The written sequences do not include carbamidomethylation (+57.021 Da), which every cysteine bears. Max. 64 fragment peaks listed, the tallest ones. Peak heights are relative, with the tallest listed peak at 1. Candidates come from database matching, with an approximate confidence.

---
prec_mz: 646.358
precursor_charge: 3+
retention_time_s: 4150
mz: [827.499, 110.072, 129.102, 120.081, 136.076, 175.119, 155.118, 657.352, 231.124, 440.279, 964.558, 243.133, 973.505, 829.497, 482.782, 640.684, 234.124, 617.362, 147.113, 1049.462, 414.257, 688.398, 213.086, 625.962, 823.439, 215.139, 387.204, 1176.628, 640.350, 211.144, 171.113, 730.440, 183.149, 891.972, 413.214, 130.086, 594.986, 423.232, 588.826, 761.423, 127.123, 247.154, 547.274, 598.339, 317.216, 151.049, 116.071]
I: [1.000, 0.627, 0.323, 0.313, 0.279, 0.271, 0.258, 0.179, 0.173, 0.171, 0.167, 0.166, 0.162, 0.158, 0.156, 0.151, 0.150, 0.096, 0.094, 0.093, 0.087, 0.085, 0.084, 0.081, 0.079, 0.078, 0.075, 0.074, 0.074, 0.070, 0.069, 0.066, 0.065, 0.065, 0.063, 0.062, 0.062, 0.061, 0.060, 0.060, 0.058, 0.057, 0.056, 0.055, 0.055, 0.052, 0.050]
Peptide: [Delta:H(2)C(2)]-KHLEINPDHPIVETLR
Confidence: 80%
Annotated peaks: y7 = 827.499; H immonium = 110.072; y1 = 175.119; b1 = 155.118; y8 = 964.558; int LE = 243.133; b8 = 973.505; y8++ = 482.782; p-NH3+++ = 640.684; y5 = 617.362; y7++ = 414.257; int PD = 213.086; y14++ = 823.439; int TL = 215.139; y10 = 1176.628; p-H2O+++ = 640.350; int PI = 211.144; y6 = 730.440; int PI-CO = 183.149; y15++ = 891.972; y15+++ = 594.986; y10++ = 588.826; b6 = 761.423; a1 = 127.123; b9-NH3++ = 547.274

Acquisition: The analysed material came from Homo sapiens. Sample details: strain: HCT116; material: cells; genotype: PSMD6-EGFP-3xFLAG knock-in (homozygous); treatment: formaldehyde cross-linking 0.2%; extract: anti-FLAG pull-down, FLAG peptide elution. Proteins were digested with trypsin. MS/MS on Q Exactive, fragmentation by HCD.